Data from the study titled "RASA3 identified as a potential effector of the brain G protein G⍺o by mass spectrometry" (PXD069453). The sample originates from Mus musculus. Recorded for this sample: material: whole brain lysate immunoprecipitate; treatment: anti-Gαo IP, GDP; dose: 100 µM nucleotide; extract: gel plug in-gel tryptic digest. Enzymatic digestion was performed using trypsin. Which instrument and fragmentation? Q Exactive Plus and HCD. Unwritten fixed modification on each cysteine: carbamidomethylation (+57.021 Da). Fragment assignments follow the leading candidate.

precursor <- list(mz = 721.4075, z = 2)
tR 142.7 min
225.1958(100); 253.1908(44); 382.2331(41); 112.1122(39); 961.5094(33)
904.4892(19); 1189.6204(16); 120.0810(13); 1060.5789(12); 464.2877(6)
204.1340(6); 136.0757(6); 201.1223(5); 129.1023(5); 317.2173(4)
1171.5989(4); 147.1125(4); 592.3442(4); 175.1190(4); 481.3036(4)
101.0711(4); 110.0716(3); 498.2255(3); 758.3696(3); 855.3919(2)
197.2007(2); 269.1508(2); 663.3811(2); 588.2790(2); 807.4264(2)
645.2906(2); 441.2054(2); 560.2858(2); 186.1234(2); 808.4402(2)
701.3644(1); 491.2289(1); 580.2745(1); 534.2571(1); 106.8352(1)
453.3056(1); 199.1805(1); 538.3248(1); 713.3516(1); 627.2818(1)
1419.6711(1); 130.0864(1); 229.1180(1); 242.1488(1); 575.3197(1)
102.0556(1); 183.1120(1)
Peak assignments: 147.1125: y1 +K; 204.1340: y2 +G; 317.2173: y3 +L; 464.2877: y4 +F; 592.3442: y5 +Q; 663.3811: y6 +A; 904.4892: y9 +PSG; 961.5094: y10 +G; 1060.5789: y11 +V; 1189.6204: y12 +E; 253.1908: b2 +(+26)-LI; 382.2331: b3 +E; 481.3036: b4 +V; 538.3248: b5 +G; 129.1023: y1-H2O; 130.0864: y1-NH3; 186.1234: y2-H2O; 575.3197: y5-NH3; 1171.5989: y12-H2O; 112.1122: a1; 225.1958: a2; 453.3056: a4; 201.1223: EV-CO internal; 229.1180: EV internal; 441.2054: PSGAQ internal; 588.2790: PSGAQF internal; 101.0711: imm(Q); 102.0556: imm(E); 120.0810: imm(F)
Peptide call: (+26)-LIEVGPSGAQFLGK - 85%
Modified residues: an acetaldehyde adduct on the N-terminus
Theoretical neutral mass: 1440.7977 Da
Precursor error: +1.9 ppm
Share of listed intensity explained: 90%
Organism: Mus musculus
Measured neutral mass: 1440.800 Da